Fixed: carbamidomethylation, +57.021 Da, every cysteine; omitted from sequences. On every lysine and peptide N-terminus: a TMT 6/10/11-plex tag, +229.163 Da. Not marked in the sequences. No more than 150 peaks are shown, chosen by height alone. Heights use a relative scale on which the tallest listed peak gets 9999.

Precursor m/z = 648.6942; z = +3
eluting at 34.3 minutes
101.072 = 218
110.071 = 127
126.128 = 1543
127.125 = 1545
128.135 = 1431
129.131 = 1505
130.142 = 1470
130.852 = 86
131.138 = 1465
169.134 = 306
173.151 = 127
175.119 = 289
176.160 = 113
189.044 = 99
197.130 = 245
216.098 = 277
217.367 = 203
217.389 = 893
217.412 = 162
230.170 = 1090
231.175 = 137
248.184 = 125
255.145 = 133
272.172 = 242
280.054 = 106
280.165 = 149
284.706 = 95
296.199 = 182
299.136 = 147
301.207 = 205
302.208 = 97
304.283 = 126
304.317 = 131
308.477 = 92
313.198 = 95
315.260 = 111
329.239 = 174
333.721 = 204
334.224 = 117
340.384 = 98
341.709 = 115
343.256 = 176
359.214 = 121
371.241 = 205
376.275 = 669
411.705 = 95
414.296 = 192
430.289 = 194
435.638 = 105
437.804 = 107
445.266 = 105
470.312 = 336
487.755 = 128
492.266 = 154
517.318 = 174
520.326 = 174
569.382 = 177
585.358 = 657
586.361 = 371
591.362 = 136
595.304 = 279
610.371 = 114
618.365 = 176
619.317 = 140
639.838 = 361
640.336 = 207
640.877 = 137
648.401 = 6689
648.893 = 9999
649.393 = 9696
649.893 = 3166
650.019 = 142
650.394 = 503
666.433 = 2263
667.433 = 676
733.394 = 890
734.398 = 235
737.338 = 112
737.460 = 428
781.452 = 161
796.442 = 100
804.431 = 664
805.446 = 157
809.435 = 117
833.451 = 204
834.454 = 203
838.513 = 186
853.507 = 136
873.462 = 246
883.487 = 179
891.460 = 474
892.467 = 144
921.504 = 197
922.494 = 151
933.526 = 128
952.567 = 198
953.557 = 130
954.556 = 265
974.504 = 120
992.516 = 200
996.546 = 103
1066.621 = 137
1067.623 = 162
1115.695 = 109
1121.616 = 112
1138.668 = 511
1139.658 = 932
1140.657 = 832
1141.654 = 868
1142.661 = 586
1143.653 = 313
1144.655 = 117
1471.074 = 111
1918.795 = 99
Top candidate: SLSTDASTNTAPVVVPR
Confidence: secure, 99%
Alternative assignments: none
Modifications: only the fixed ones; Monoisotopic mass: 1943.0527 Da; Error: +4.2 ppm; Share of listed intensity explained: 30%; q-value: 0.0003; Protein match: La ribonucleoprotein 4B (Larp4b, A0A8I6AUI4); Position in protein: 1540-1556; Observed mass: 1943.061 Da; Order not shown by the fragments: S1-L2
Annotation: 126.128: reporter ion, 127.125: reporter ion, 128.135: reporter ion, 129.131: reporter ion, 130.142: reporter ion, 131.138: reporter ion, 175.119: y1, 230.170: cleaved tag, 231.175: cleaved tag iso1, 255.145: y2-NH3, 272.172: y2, 296.199: internal-PVV, 333.721: y6++, 334.224: y6++ iso1, 371.241: y3, 430.289: b2, 470.312: y4, 517.318: b3, 569.382: y5, 618.365: b4, 666.433: y6, 667.433: y6 iso1, 733.394: b5, 734.398: b5 iso1, 737.460: y7, 804.431: b6, 805.446: y16-H2O++, 838.513: y8, 873.462: b7-H2O, 891.460: b7, 892.467: b7 iso1, 952.567: y9, 974.504: b8-H2O, 992.516: b8

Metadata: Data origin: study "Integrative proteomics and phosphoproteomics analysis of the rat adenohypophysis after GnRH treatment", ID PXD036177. This sample is of Rattus norvegicus origin. Sample conditions: material: adenohypophysis; multiplexed conditions: negative control and GnRH (gonadorelin) treated. Proteins were cut into peptides with trypsin. MS instrument: Q Exactive HF | fragmentation: HCD.